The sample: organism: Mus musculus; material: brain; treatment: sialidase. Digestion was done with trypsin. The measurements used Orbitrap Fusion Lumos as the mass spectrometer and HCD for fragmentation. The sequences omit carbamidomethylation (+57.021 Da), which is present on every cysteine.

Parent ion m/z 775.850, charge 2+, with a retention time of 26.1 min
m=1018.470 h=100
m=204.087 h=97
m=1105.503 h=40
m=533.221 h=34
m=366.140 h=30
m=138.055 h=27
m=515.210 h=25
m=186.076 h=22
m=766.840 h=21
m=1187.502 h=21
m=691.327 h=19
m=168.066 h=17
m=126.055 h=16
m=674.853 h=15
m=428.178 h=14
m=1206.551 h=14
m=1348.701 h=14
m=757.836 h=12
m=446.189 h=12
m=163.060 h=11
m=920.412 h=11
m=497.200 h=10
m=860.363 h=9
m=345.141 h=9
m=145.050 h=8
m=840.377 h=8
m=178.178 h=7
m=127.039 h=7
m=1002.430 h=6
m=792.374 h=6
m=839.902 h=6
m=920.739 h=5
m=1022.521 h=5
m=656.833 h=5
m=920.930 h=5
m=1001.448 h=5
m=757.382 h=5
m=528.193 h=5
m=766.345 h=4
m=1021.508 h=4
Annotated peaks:
mz,ion
691.327,y7
792.374,y8 +T
1018.470,y10 +PE
1105.503,y11 +S
1206.551,y12 +T
345.141,b4
446.189,b5 +T
533.221,b6 +S
860.363,b9 +PET
1001.448,y10-17
428.178,b5-18
515.210,b6-18
766.840,prec-18^2
Possible sequences:
1) GADTTSPETPDSSASK (confidence 0.90)
Share of listed intensity explained: 45%; Bonds covered: 5 of 15